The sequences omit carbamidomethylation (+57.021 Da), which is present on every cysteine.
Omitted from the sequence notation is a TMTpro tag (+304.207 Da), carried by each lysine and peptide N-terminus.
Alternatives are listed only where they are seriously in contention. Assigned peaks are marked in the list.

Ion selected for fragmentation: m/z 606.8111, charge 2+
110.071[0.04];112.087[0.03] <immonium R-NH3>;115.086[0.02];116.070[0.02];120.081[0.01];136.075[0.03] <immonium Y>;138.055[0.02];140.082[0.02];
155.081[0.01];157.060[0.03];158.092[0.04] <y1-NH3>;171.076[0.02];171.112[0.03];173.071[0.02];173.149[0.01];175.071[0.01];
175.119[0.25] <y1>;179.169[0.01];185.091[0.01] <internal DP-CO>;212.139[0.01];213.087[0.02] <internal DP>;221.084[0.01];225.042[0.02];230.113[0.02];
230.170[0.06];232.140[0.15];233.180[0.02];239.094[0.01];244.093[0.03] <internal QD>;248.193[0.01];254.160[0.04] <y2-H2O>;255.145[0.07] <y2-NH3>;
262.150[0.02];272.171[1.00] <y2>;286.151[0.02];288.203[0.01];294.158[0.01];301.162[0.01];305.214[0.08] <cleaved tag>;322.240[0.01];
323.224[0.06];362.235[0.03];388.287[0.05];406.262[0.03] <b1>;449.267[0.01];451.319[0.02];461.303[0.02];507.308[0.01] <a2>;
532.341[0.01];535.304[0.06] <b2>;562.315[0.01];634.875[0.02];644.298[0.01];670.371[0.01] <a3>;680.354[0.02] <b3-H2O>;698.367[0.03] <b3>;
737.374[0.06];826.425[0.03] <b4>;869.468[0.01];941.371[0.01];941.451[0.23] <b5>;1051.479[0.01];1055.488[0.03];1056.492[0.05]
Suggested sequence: TEYQDPR
Probability correct: 98%
Mods: only the fixed ones
Molecular formula: C46[13C]7H82N12[15N]2O18
Calculated monoisotopic mass: 1211.6107 Da
Mass error: -2.5 ppm
Backbone bonds with an ion: 6 of 6
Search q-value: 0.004
Protein match: Lactadherin (MFGE8, Q08431)
Location: 331-337
Protein's organism: Homo sapiens
Neutral mass: 1211.608 Da
Termini: one end was not made by the enzyme

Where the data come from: The sample is from Homo sapiens. For digestion, trypsin was used. Mass spectrometer: Orbitrap Exploris 480. Fragmentation method: HCD.